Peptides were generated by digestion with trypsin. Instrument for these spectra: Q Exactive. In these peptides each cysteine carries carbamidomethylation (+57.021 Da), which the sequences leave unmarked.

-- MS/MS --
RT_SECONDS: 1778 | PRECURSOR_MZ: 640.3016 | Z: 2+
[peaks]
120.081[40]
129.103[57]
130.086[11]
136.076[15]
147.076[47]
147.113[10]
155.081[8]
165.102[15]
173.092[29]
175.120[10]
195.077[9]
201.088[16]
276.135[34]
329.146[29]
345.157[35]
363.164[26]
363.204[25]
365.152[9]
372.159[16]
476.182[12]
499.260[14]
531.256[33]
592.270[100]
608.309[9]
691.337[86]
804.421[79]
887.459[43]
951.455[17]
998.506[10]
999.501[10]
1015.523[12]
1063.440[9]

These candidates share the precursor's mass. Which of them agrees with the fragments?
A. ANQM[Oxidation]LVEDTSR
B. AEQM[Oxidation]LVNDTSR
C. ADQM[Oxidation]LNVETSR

B, AEQM[Oxidation]LVNDTSR. For the b and y ions, the match counts are 2 for A, 9 for B and 2 for C.

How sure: 99%
Peak annotations:
592.270,y5
691.337,y6
804.421,y7
887.459,y8-CH4SO
531.256,y9-H2O²⁺
173.092,a2
329.146,b3
363.204,y3
951.455,y8
201.088,b2
476.182,b4
1015.523,y9-CH4SO
175.120,y1